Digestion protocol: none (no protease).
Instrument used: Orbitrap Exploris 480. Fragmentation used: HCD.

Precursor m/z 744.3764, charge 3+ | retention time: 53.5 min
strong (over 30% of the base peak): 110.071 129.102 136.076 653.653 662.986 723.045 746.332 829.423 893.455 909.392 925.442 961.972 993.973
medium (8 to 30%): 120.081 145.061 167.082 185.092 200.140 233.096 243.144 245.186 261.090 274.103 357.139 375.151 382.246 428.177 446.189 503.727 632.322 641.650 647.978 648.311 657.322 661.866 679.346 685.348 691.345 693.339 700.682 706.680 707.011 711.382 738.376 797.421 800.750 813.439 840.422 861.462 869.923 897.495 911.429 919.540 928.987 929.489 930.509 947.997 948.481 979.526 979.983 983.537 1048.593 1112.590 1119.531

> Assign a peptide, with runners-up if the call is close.
SGETAKGDYPLEAVRM(ox)QHLI (confidence 99%)

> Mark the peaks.
110.071 [Imm-H] | 136.076 [Imm-Y] | 145.061 [b2] | 200.140 [int AK] | 245.186 [y2] | 274.103 [b3] | 357.139 [b4-H2O] | 375.151 [b4] | 382.246 [y3] | 428.177 [b5-H2O] | 446.189 [b5] | 503.727 [b10++] | 661.866 [y11++] | 723.045 [precursor-CH4SO+++] | 738.376 [precursor-H2O+++] | 746.332 [b8] | 797.421 [y14-CH4SO++] | 813.439 [y6] | 829.423 [y14++] | 909.392 [b9] | 925.442 [b17++] | 928.987 [y16++] | 929.489 [y16++ iso1] | 983.537 [y8] | 993.973 [b18++] | 1048.593 [y9-CH4SO] | 1112.590 [y9] | 1119.531 [b11]

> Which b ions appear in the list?
b2, b3, b4, b5, b8, b9, b10, b11, b17 and b18.

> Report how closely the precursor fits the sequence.
Referenced to the computed m/z of 744.3757, the error is +1.0 ppm.